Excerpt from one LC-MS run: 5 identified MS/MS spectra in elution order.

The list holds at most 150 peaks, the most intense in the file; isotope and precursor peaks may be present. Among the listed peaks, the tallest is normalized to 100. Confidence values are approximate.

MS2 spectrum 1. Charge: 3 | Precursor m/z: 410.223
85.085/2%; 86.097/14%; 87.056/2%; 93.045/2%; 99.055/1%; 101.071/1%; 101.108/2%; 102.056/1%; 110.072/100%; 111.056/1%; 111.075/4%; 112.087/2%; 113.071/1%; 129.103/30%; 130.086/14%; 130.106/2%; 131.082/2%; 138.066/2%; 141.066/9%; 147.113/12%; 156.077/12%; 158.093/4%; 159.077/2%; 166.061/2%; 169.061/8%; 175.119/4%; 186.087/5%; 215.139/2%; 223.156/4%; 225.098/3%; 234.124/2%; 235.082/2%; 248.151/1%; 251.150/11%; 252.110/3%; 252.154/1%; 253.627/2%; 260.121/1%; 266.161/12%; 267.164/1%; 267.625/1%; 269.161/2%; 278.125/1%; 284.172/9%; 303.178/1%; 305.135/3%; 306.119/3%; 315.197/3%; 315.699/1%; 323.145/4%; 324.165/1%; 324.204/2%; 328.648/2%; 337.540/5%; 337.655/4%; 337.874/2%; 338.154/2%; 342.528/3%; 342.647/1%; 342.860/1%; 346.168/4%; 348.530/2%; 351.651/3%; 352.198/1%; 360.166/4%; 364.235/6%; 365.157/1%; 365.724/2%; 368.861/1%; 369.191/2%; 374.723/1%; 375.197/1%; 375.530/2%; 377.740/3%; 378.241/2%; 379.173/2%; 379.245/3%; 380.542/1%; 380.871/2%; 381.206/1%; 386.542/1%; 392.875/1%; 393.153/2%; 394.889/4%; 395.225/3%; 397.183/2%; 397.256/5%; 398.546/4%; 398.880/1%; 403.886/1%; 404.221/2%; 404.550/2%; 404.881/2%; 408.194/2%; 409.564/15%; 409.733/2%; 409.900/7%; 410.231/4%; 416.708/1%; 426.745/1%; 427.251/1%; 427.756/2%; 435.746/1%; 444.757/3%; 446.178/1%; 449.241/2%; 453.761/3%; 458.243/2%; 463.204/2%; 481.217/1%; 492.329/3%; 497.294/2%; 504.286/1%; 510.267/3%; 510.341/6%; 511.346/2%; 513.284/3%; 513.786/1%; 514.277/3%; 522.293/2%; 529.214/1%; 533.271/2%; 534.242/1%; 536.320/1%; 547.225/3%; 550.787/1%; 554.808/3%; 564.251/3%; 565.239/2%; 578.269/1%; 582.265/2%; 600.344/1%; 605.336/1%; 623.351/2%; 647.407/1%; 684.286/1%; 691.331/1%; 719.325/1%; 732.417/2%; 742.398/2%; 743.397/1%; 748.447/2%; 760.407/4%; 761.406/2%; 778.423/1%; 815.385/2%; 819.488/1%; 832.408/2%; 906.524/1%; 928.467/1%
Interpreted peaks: 86.097 (immonium L/I), 87.056 (immonium N), 101.108 (immonium K), 110.072 (immonium H), 111.075 (immonium H M+1), 129.103 (y1-H2O), 130.086 (y1-NH3), 130.106 (y1-H2O M+1), 131.082 (internal-SA-CO), 141.066 (internal-SA-H2O), 147.113 (y1), 158.093 (a2), 159.077 (internal-SA), 169.061 (b2-NH3), 186.087 (b2), 223.156 (internal-HL-CO), 225.098 (internal-HS), 251.150 (internal-HL), 252.110 (internal-NH), 252.154 (internal-HL M+1), 266.161 (y2-H2O), 267.164 (y2-H2O M+1), 284.172 (y2), 305.135 (b3-H2O), 306.119 (b3-NH3), 323.145 (b3), 324.204 (y5^2), 348.530 (y9^3), 351.651 (b7-NH3^2), 352.198 (internal-THL), 360.166 (b7^2), 364.235 (internal-HLL), 365.724 (y6-H2O^2), 374.723 (y6^2), 379.245 (y3-H2O), 386.542 (y10^3), 393.153 (b4-NH3), 397.183 (internal-HSAT), 397.256 (y3), 404.221 (prec-H2O^3), 404.550 (prec-NH3^3), 404.881 (prec-NH3^3 M+1), 408.194 (b8-NH3^2), 416.708 (b8^2), 444.757 (y8-H2O^2), 453.761 (y8^2), 463.204 (b5-H2O), 481.217 (b5), 492.329 (y4-H2O), 510.341 (y4), 511.346 (y4 M+1), 513.284 (y9-H2O^2), 513.786 (y9-H2O^2 M+1), 522.293 (y9^2), 533.271 (b10-NH3^2), 564.251 (b6-H2O), 565.239 (b6-NH3), 582.265 (b6), 691.331 (a7), 719.325 (b7), 748.447 (y6), 815.385 (b8-NH3), 819.488 (y7), 832.408 (b8), 906.524 (y8), 928.467 (b9-NH3)
Proposed peptide: ANHSATHLLHK
Confidence: 99%
Intensity explained: 67%
Bond coverage: 10 of 10
Protein match: Alanine--tRNA ligase (alaS, Q1D084)
Precursor neutral mass: 1227.647 Da
Residues whose order the peaks leave open: none

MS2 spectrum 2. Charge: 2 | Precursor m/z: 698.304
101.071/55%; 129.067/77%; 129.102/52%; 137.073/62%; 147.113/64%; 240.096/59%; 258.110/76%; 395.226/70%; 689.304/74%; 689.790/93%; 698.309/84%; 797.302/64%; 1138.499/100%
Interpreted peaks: 101.071 (a1), 129.102 (y1-H2O), 147.113 (y1), 240.096 (b2-H2O), 258.110 (b2), 395.226 (y3), 689.304 (prec-H2O^2), 689.790 (prec-NH3^2), 698.309 (prec^2), 1138.499 (y10)
Proposed peptide: QESSSSEHEFTK
Confidence: 90%
Intensity explained: 78%
Bond coverage: 3 of 11
Protein match: Uncharacterized protein (MXAN_1917, Q1DB12)
Precursor neutral mass: 1394.593 Da
Residues whose order the peaks leave open: Q1-E2, S3-E9, F10-T11

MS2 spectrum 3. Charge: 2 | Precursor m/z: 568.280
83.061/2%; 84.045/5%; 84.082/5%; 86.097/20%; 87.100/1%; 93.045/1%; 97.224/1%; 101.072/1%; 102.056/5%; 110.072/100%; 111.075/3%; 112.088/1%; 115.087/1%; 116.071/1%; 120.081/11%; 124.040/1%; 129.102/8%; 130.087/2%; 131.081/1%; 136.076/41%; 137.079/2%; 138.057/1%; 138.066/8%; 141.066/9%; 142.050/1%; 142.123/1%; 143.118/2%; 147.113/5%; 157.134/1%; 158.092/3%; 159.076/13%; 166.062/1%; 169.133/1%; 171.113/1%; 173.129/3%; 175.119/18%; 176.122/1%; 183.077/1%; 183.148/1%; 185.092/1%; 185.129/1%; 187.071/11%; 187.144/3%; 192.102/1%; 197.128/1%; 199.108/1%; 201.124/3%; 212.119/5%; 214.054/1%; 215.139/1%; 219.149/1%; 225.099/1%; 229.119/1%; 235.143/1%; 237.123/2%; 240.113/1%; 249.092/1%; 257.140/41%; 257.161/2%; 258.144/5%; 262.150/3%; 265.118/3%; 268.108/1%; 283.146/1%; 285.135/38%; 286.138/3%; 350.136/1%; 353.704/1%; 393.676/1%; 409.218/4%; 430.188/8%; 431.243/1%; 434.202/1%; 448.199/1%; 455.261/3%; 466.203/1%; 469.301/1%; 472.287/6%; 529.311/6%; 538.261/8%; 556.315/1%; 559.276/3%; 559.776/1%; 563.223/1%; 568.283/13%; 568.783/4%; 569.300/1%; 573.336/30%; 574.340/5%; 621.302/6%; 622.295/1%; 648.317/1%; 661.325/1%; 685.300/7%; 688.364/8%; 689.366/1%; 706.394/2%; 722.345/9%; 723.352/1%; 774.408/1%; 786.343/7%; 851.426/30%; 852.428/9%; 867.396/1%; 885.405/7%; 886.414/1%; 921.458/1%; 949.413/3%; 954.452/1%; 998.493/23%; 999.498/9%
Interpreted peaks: 110.072 (immonium H), 111.075 (immonium H M+1), 112.088 (immonium R-NH3), 120.081 (immonium F), 136.076 (immonium Y), 137.079 (immonium Y M+1), 158.092 (y1-NH3), 171.113 (internal-TP-CO), 173.129 (internal-TV-CO), 175.119 (y1), 176.122 (y1 M+1), 199.108 (internal-TP), 201.124 (internal-TV), 257.140 (a2), 257.161 (y2-NH3), 258.144 (a2 M+1), 285.135 (b2), 286.138 (b2 M+1), 430.188 (b3-H2O), 448.199 (b3), 455.261 (y4-NH3), 472.287 (y4), 556.315 (y5-NH3), 559.276 (prec-H2O^2), 559.776 (prec-H2O^2 M+1), 563.223 (b4), 568.283 (prec^2), 568.783 (prec^2 M+1), 573.336 (y5), 574.340 (y5 M+1), 688.364 (y6), 689.366 (y6 M+1), 851.426 (y7), 852.428 (y7 M+1), 998.493 (y8), 999.498 (y8 M+1)
Proposed peptide: HFYDTPTVR
Confidence: 99%
Intensity explained: 66%
Bond coverage: 6 of 8
Protein match: Hydrolase, alpha/beta fold family (MXAN_5745, Q1D0E1)
Precursor neutral mass: 1134.545 Da
Residues whose order the peaks leave open: P6-V8

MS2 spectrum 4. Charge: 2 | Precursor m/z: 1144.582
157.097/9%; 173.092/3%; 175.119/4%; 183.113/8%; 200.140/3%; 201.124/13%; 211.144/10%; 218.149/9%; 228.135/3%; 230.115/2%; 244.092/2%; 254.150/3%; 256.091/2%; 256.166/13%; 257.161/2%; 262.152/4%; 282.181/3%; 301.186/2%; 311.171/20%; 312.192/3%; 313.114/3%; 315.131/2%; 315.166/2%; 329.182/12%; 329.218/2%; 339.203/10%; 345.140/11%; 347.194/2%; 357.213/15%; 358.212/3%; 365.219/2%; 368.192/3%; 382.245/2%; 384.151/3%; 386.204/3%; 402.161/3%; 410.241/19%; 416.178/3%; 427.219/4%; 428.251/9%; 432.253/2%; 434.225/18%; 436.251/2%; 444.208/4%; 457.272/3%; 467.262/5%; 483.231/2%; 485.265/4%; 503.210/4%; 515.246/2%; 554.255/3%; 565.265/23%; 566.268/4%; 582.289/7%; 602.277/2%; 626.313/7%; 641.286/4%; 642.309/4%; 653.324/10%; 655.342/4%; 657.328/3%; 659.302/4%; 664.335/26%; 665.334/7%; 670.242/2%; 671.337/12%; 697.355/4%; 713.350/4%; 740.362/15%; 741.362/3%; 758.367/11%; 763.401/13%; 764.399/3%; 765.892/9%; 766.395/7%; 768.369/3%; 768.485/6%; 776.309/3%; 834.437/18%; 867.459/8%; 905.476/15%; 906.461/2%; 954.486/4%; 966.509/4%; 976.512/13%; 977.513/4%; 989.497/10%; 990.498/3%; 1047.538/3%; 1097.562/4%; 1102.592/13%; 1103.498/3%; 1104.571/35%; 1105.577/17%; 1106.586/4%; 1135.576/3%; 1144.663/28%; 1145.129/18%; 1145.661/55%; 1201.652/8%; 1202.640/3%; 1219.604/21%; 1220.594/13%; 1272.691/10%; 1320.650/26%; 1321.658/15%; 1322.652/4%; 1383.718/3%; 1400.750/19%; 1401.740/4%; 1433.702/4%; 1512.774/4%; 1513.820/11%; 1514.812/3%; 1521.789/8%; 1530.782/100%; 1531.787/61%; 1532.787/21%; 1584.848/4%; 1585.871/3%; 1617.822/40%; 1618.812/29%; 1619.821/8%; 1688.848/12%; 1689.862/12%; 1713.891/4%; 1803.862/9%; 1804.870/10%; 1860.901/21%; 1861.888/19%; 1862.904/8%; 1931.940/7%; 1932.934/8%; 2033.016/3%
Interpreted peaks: 157.097 (b2), 173.092 (internal-TA), 200.140 (y2-H2O), 201.124 (y2-NH3), 211.144 (internal-PL), 218.149 (y2), 230.115 (internal-TAG), 244.092 (internal-DGA), 256.166 (b3), 312.192 (internal-PLT), 315.131 (internal-DGAA), 329.182 (y3-H2O), 329.218 (a4), 339.203 (b4-H2O), 345.140 (internal-TDGA), 347.194 (y3), 357.213 (b4), 410.241 (b5-H2O), 427.219 (internal-PLTD), 428.251 (b5), 434.225 (y4), 467.262 (b6-H2O), 485.265 (b6), 565.265 (y5), 566.268 (y5 M+1), 582.289 (b7-NH3), 653.324 (b8-NH3), 664.335 (y6), 665.334 (y6 M+1), 740.362 (b9-NH3), 741.362 (b9-NH3 M+1), 763.401 (y7), 764.399 (y7 M+1), 765.892 (y16^2), 766.395 (y16^2 M+1), 834.437 (y8), 905.476 (y9), 976.512 (y10), 977.513 (y10 M+1), 1047.538 (y11), 1104.571 (y12), 1105.577 (y12 M+1), 1106.586 (y12 M+2), 1135.576 (prec-NH3^2), 1219.604 (y13), 1320.650 (y14), 1321.658 (y14 M+1), 1322.652 (y14 M+2), 1512.774 (y16-H2O), 1530.782 (y16), 1531.787 (y16 M+1), 1532.787 (y16 M+2), 1617.822 (y17), 1618.812 (y17 M+1), 1619.821 (y17 M+2), 1688.848 (y18), 1689.862 (y18 M+1)
Proposed peptide: GVVTAGNASPLTDGAAAAVVMSEAK selected as M+1
Confidence: 90%
Intensity explained: 60%
Bond coverage: 21 of 24
Precursor neutral mass: 2287.149 Da (M+1 peak)
Residues whose order the peaks leave open: G1-V2, P10-L11, A24-K25

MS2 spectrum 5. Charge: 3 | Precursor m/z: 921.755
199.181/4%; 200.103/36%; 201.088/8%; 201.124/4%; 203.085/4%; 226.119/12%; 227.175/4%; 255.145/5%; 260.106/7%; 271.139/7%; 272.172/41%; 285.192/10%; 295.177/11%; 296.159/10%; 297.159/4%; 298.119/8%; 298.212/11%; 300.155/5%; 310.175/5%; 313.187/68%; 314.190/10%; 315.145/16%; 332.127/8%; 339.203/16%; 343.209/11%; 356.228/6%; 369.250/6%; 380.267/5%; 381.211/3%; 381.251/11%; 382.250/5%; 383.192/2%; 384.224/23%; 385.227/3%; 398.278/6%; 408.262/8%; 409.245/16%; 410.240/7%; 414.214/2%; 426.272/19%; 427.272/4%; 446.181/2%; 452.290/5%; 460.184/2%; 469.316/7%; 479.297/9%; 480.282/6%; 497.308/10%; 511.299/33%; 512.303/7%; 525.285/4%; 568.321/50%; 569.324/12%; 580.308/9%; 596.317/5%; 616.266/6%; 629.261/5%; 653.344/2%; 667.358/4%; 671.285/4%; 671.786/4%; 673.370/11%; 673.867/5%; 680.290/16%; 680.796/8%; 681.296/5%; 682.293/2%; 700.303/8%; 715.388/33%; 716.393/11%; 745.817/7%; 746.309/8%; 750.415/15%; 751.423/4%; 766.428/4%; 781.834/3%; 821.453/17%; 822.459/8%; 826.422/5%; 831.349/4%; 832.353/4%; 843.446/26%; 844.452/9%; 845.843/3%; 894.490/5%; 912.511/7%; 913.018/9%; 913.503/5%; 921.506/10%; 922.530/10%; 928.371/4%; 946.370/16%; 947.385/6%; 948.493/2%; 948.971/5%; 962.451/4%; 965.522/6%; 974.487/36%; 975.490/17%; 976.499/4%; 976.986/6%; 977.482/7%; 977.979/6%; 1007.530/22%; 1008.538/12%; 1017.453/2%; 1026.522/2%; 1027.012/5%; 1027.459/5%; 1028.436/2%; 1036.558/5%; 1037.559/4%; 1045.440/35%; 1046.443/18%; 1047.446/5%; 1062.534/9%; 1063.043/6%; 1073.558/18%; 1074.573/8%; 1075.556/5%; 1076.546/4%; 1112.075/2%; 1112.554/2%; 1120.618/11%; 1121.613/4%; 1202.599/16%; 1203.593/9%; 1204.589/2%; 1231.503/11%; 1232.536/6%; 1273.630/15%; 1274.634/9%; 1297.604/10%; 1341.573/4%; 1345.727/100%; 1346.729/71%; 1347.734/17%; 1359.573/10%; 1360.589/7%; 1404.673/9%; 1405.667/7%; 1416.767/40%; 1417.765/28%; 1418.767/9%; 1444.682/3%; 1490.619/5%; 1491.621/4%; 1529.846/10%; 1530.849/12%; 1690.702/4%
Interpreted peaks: 201.088 (b2), 226.119 (internal-GPA), 255.145 (y2-NH3), 272.172 (y2), 300.155 (internal-AEV), 332.127 (internal-MAE), 343.209 (y3), 414.214 (internal-VWQ), 460.184 (internal-QMAE), 511.299 (y5), 512.303 (y5 M+1), 568.321 (y6), 569.324 (y6 M+1), 616.266 (b10^2), 629.261 (b5), 671.285 (b11-H2O^2), 671.786 (b11-H2O^2 M+1), 680.290 (b11^2), 680.796 (b11^2 M+1), 681.296 (b11^2 M+2), 700.303 (b6), 715.388 (y7), 716.393 (y7 M+1), 745.817 (b12^2), 826.422 (y8-NH3), 831.349 (b7), 832.353 (b7 M+1), 843.446 (y8), 844.452 (y8 M+1), 845.843 (b14^2), 928.371 (b8-H2O), 946.370 (b8), 974.487 (y9), 975.490 (y9 M+1), 976.499 (y9 M+2), 1045.440 (b9), 1046.443 (b9 M+1), 1047.446 (b9 M+2), 1073.558 (y10), 1202.599 (y11), 1203.593 (y11 M+1), 1204.589 (y11 M+2), 1231.503 (b10), 1273.630 (y12), 1274.634 (y12 M+1), 1341.573 (b11-H2O), 1359.573 (b11), 1360.589 (b11 M+1), 1404.673 (y13), 1405.667 (y13 M+1), 1490.619 (b12), 1491.621 (b12 M+1), 1690.702 (b14)
Proposed peptide: EAYHQAMDVWQMAEVMQFGPAAPR
Confidence: 98%
Intensity explained: 38%
Bond coverage: 18 of 23
Protein match: Imelysin-like domain-containing protein (MXAN_5025, Q1D2E3)
Precursor neutral mass: 2762.243 Da
Residues whose order the peaks leave open: E1-A2, Y3-Q5, P20-A21, P23-R24
Looks chimeric with: QALIAPQLWAGIQAAYK (2+), giving 200.103 (b2), 310.175 (y2), 313.187 (b3), 381.211 (y3), 426.272 (b4), 497.308 (b5), 580.308 (y5), 750.415 (y7), 821.453 (y8), 1007.530 (y9), 1120.618 (y10), 1345.727 (y12), 1416.767 (y13), 1529.846 (y14)

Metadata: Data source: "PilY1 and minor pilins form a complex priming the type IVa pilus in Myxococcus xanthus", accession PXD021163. The sample was taken from Myxococcus xanthus DK 1622. The study asks how PilY1 and four minor pilins contribute to type IVa pilus extension in Myxococcus xanthus. Label-free proteomics was used on whole-cell extracts of cells grown on CTT agar and on pull-downs of tagged PilY1.3 or PilW3 against tagged GFP controls, to find interaction partners within the pilus machine. Experimental condition: strain: DK1622 derivative. Digestion protease: trypsin. Acquired on Q Exactive.